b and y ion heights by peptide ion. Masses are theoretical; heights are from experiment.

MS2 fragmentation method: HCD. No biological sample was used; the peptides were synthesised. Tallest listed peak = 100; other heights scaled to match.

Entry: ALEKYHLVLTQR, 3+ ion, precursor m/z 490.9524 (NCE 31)
175.12 21 y1
185.13 37 b2
303.18 9 y2
314.17 2 b3
371.70 26 b6++
404.23 37 y3
428.24 28 b7++
433.76 23 y7++
442.27 4 b4
477.77 10 b8++
515.30 16 y8++
517.31 100 y4
534.32 6 b9++
579.34 27 y9++
605.33 5 b5
616.38 86 y5
643.86 89 y10++
700.41 22 y11++
729.46 32 y6
742.39 38 b6
855.47 7 b7
866.52 18 y7
1029.58 7 y8

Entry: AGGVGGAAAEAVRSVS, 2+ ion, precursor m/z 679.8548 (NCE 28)
106.05 1 y1
129.07 2 b2
186.09 24 b3
205.12 1 y2
285.16 22 b4
292.15 1 y3
342.18 11 b5
399.20 8 b6
445.24 1 y9++
448.25 21 y4
470.24 15 b7
534.28 4 b13++
541.27 12 b8
547.32 13 y5
577.80 12 b14++
587.31 1 y13++
612.31 6 b9
615.83 2 y14++
618.36 27 y6
627.33 4 b15++
741.35 4 b10
747.40 31 y7
812.39 3 b11
818.44 55 y8
889.47 63 y9
911.46 2 b12
960.51 20 y10
1017.53 37 y11
1067.56 3 b13
1074.55 100 y12
1154.59 2 b14
1173.62 1 y13
1230.64 1 y14

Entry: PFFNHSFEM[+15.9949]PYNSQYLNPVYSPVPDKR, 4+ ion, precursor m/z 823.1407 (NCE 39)
175.12 55 y1
245.13 19 b2
303.21 100 y2
322.15 4 b5++
503.72 15 b8++
515.29 23 y4
577.24 19 b9++
643.30 14 b5
707.30 5 b11++
711.41 37 y6
730.33 9 b6
764.32 6 b12++
798.45 33 y7
807.84 7 b13++
877.40 8 b7
961.51 54 y8
1006.44 17 b8
1153.48 20 b9
1157.63 36 y10
1271.67 12 y11

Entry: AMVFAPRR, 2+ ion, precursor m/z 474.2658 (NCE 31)
175.12 100 y1
203.08 15 b2
250.16 2 y4++
302.15 3 b3
323.69 2 y5++
373.23 8 y6++
428.27 4 y3
438.75 8 y7++
499.31 3 y4
646.38 13 y5
745.45 8 y6

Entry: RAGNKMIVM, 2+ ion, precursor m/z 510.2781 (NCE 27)
150.06 23 y1
228.15 2 b2
249.13 54 y2
264.16 2 b5++
285.17 1 b3
329.68 21 b6++
362.21 4 y3
386.22 85 b7++
399.21 7 b4
435.75 100 b8++
493.25 2 y4
527.30 29 b5
658.35 48 b6
771.43 69 b7
792.41 1 y7
870.50 8 b8

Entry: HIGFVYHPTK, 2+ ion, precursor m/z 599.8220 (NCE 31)
147.11 8 y1
248.16 9 y2
251.15 73 b2
308.17 4 b3
345.21 58 y3
427.72 9 b7++
455.24 5 b4
474.75 1 y8++
476.25 2 b8++
482.27 10 y4
526.77 6 b9++
531.29 2 y9++
554.31 9 b5
645.34 8 y5
717.37 26 b6
744.40 6 y6
854.43 24 b7
891.47 6 y7
948.49 100 y8
951.48 1 b8
1061.58 26 y9

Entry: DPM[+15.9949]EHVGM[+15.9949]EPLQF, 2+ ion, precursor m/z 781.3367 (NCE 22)
166.09 2 y1
213.09 1 b2
294.14 25 y2
360.12 1 b3
407.23 2 y3
489.16 2 b4
504.28 24 y4
529.70 4 b9++
578.23 16 b10++
626.22 3 b5
633.32 3 y5
634.77 21 b11++
675.30 2 y11++
698.80 100 b12++
723.82 5 y12++
725.29 7 b6
780.36 1 y6
837.38 3 y7
929.35 5 b8
936.45 1 y8
1058.39 27 b9
1073.51 1 y9
1155.44 1 b10
1202.55 1 y10
1268.53 18 b11

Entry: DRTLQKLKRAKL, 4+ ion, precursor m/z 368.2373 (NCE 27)
132.10 11 y1
187.10 1 b3++
243.51 1 y6+++
243.64 1 b4++
260.20 2 y2
272.14 16 b2
286.21 5 y7+++
307.67 2 b5++
308.22 16 y5++
328.89 4 y8+++
364.76 56 y6++
366.59 3 y9+++
371.71 1 b6++
373.18 86 b3
380.57 2 b9+++
400.27 3 y10+++
404.25 3 b10+++
428.26 5 b7++
428.81 100 y7++
446.95 43 b11+++
452.31 2 y11+++
486.27 63 b4
487.34 5 y4
492.84 29 y8++
549.38 4 y9++
605.87 1 b10++
614.33 17 b5
615.43 15 y5
728.51 10 y6
742.42 2 b6

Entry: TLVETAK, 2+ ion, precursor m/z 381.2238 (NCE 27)
147.11 40 y1
215.14 45 b2
319.20 24 y3
448.24 31 y4
547.31 100 y5
660.39 8 y6

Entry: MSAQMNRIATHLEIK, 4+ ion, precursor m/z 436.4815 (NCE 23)
147.11 4 y1
219.08 6 b2
260.20 9 y2
320.19 2 y5++
370.72 2 y6++
389.24 1 y3
398.90 1 y10+++
406.24 1 y7++
442.58 1 y11+++
452.23 1 b12+++
485.27 12 y12+++
495.24 2 b13+++
502.32 3 y4
508.95 37 y13+++
537.96 100 y14+++
597.85 6 y10++
639.38 1 y5
663.37 15 y11++
677.84 3 b12++
727.40 17 y12++
740.43 3 y6
742.36 2 b13++
762.92 1 y13++
811.47 2 y7

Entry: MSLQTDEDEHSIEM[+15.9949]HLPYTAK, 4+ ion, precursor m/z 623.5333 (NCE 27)
147.11 25 y1
218.15 6 y2
219.08 47 b2
460.22 7 b4
488.75 20 y8++
524.59 9 y13+++
579.31 79 y5
600.58 10 b15+++
644.29 24 y16+++
653.33 9 y11++
677.97 81 y17+++
692.40 7 y6
720.66 53 y18+++
721.86 6 y12++
758.35 76 y19+++
786.38 9 y13++
787.36 100 y20+++
908.41 10 y15++
965.93 40 y16++
1016.45 65 y17++

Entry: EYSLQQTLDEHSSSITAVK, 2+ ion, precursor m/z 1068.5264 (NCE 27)
147.11 32 y1
246.18 30 y2
380.15 37 b3
418.27 70 y4
792.45 49 y8
822.42 30 y15++
878.96 46 y16++
922.47 81 y17++
929.51 37 y9
1058.55 71 y10
1173.57 82 y11
1286.66 100 y12
1387.71 89 y13
1515.76 45 y14
1718.79 44 b15

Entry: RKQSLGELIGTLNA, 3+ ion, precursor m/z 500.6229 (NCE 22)
204.10 26 y2
456.77 10 b8++
513.31 18 b9++
541.82 14 b10++
592.34 100 b11++
648.89 52 b12++
705.91 22 b13++

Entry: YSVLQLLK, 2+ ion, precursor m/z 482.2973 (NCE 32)
147.11 19 y1
251.10 32 b2
260.20 17 y2
307.72 1 y5++
350.17 2 b3
357.25 2 y6++
373.28 24 y3
463.26 1 b4
501.34 22 y4
591.31 1 b5
614.42 63 y5
713.49 69 y6
800.52 100 y7